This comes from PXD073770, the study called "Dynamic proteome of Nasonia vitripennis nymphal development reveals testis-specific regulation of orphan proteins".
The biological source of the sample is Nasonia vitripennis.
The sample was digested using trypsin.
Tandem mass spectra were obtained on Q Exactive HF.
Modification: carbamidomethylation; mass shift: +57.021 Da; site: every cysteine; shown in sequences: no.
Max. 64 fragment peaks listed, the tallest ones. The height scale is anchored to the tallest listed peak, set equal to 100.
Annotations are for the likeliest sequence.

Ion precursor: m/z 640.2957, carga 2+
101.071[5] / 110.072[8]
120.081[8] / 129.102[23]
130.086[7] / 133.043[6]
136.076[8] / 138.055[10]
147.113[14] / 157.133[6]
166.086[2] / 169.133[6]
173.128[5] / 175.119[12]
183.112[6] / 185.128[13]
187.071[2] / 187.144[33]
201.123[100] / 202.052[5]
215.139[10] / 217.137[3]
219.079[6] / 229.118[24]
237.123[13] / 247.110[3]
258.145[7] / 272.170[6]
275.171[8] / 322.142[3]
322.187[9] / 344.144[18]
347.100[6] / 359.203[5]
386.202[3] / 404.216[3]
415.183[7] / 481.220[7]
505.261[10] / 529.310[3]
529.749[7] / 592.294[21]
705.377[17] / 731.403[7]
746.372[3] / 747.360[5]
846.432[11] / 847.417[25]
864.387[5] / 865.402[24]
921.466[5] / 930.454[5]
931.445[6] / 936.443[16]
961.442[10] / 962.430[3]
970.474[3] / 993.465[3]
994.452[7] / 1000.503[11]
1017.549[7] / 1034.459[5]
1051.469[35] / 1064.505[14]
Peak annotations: 201.12 a2 | 1051.47 y9 | 865.40 y7 | 229.12 b2 | 129.10 y1-H2O | 592.29 y5 | 344.14 b3 | 705.38 y6 | 936.44 y8 | 147.11 y1 | 505.26 y4 | 275.17 y2 | 130.09 y1-NH3 | 258.15 y2-NH3 | 415.18 b4 | 133.04 immonium C(cam) | 347.10 internal-DAC | 101.07 immonium Q | 404.22 y3 | 386.20 y3-H2O | 187.07 internal-DA
Likeliest peptide: DIDACLSTEQK
P(correct): 99%
Precursor error: +0.5 ppm | Matched intensity: 52% | Bonds covered: 9 of 10 | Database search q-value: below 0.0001 | Observed mass: 1278.577 Da